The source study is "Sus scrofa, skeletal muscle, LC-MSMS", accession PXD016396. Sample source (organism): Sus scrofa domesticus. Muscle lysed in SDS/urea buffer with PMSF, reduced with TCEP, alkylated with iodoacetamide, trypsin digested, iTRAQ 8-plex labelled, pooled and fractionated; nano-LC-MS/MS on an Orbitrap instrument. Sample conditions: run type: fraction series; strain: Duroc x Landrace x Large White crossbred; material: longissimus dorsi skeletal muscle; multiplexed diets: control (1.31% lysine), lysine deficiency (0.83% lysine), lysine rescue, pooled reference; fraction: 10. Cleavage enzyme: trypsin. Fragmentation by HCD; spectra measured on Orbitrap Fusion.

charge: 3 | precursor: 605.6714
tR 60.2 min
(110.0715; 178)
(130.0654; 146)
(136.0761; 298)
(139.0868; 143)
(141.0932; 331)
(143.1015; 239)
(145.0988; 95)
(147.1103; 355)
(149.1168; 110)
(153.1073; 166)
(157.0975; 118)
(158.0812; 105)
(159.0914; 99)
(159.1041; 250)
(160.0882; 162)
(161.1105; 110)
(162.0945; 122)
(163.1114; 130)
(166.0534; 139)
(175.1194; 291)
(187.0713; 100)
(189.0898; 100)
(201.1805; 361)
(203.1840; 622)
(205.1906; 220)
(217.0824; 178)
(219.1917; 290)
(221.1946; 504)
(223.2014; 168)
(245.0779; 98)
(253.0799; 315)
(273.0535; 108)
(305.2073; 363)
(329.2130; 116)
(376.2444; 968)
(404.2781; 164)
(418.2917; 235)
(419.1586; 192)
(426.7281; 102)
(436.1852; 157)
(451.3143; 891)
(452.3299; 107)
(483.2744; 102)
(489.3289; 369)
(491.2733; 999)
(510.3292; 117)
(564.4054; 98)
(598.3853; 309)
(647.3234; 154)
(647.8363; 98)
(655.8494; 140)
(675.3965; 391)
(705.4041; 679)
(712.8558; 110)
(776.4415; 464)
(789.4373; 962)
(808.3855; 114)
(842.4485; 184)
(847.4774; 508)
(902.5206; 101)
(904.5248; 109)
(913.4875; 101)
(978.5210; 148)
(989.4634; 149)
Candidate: (+304.21)-ADIANLADEFK(+304.21) 99%
Chemical formula: C67[13C]14H131N19[15N]2O25; Matched intensity: 30%; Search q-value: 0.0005; Precursor neutral mass: 1813.992 Da; Residues the ladder does not order: I3-A4, D8-E9
Fragment annotation: 376.24 b1+, 451.31 y1+, 491.27 b2+, 598.39 y2+, 675.40 b4+, 789.44 b5+, 842.45 y4+, 902.52 b6+, 913.49 y5+